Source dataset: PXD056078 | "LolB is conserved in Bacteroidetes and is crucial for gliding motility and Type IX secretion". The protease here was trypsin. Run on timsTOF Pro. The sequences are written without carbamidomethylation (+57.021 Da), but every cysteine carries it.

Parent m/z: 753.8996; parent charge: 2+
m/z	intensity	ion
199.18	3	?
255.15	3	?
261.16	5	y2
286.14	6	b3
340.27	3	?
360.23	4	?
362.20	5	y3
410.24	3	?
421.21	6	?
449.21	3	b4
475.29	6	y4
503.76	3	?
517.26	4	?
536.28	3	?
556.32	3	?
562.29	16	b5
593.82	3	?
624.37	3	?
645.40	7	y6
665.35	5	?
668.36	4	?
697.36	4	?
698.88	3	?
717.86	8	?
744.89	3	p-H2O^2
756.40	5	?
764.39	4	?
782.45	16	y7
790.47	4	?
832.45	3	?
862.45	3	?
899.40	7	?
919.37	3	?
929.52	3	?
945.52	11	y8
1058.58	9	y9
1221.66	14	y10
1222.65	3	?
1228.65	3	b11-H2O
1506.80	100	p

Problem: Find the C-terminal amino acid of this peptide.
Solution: Lysine, written K.

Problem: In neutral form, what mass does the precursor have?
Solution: 1505.785 Da, which is the difference m/z − 1.00728 multiplied by 2.

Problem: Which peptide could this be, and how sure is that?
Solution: N(deam)GIYLYHGILTNK, good

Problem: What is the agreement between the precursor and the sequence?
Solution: The m/z calculates to 753.9012, so the error is -2.1 ppm.